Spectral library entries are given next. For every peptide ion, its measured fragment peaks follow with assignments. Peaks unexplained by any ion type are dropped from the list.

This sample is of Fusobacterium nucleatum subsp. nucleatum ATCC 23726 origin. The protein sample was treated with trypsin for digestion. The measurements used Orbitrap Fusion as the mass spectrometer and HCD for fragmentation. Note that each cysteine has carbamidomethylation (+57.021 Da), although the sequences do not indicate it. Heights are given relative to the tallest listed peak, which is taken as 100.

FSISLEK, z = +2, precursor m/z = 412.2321
102.055 1.3 (imm E)
120.081 100.0 (imm F)
129.102 11.7 (y1-H2O)
130.086 8.3 (y1-NH3)
147.113 11.9 (y1)
173.129 14.8 (internal SI-CO)
183.113 1.7 (internal SI-H2O)
201.124 13.9 (internal SI)
207.113 11.5 (a2)
215.139 1.8 (internal LE-CO)
217.097 1.1 (b2-H2O)
235.108 3.3 (b2)
243.134 2.3 (internal LE)
258.145 13.5 (y2-H2O)
270.145 6.6 (internal SIS-H2O)
276.156 9.3 (y2)
288.156 5.9 (internal SIS)
330.166 2.1 (internal SLE)
389.240 4.7 (y3)
458.263 1.0 (y4-H2O)
476.272 11.8 (y4)
589.356 3.0 (y5)
676.388 4.9 (y6)
Estimated confidence: near certain

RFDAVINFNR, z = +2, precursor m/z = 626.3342
120.081 43.5 (imm F)
143.118 36.0 (internal AV-CO)
157.109 13.1 (y1-H2O)
158.093 13.6 (y1-NH3)
171.113 16.0 (internal AV)
175.119 41.1 (y1)
228.135 10.2 (internal IN)
234.124 8.1 (internal NF-CO)
262.119 10.1 (internal NF)
272.136 15.4 (y2-NH3)
402.178 22.3 (b3-NH3)
419.205 58.3 (b3)
473.215 8.2 (b4-NH3)
490.242 13.8 (b4)
533.248 8.5 (y4-NH3)
561.315 7.4 (a5)
572.286 15.5 (b5-NH3)
589.310 34.3 (b5)
617.822 100.0 (parent-NH3++)
663.358 11.9 (y5)
674.400 10.1 (a6)
685.369 6.8 (b6-NH3)
702.395 21.6 (b6)
762.427 9.9 (y6)
799.412 10.8 (b7-NH3)
816.438 32.7 (b7)
833.465 57.3 (y7)
935.510 10.3 (a8)
948.491 20.3 (y8)
963.506 7.7 (b8)
1077.549 10.4 (b9)
1078.540 11.8 (y9-NH3)
1095.559 25.1 (y9)
Estimated confidence: near certain

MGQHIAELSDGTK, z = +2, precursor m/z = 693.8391
129.102 60.3 (y1-H2O)
130.086 22.3 (y1-NH3)
147.113 37.9 (y1)
173.128 7.5 (internal LS-CO)
201.123 6.4 (internal LS)
223.155 23.9 (internal HI-CO)
248.161 17.0 (y2)
251.150 23.3 (internal HI)
287.172 7.1 (y3-H2O)
305.182 66.1 (y3)
314.172 8.5 (internal IAE)
317.128 13.6 (b3)
323.146 12.8 (internal GQH)
420.210 17.4 (y4)
426.193 56.3 (a4)
451.231 7.2 (internal HIAE)
454.187 57.1 (b4)
489.233 6.4 (y5-H2O)
507.242 30.2 (y5)
535.778 22.2 (y10++)
539.277 33.2 (a5)
567.272 26.1 (b5)
620.326 25.8 (y6)
638.307 10.3 (b6)
731.361 7.1 (y7-H2O)
749.369 19.6 (y7)
767.354 18.1 (b7)
802.395 15.3 (y8-H2O)
820.407 100.0 (y8)
880.436 9.7 (b8)
915.480 7.2 (y9-H2O)
933.491 49.8 (y9)
1070.549 20.0 (y10)
Estimated confidence: near certain

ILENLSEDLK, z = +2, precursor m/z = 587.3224
129.102 37.6 (y1-H2O)
130.086 15.6 (y1-NH3)
147.113 40.8 (y1)
199.181 100.0 (a2)
227.176 34.5 (b2)
260.197 63.7 (y2)
332.109 20.3 (internal SED)
339.167 8.2 (internal LEN-H2O)
357.177 16.5 (internal LEN)
375.225 22.7 (y3)
445.194 14.5 (internal LSED)
504.268 13.3 (y4)
591.300 39.7 (y5)
704.383 15.0 (y6)
801.397 7.1 (y7-NH3)
818.427 27.1 (y7)
929.460 15.9 (y8-H2O)
947.469 49.7 (y8)
1060.552 18.9 (y9)
Estimated confidence: near certain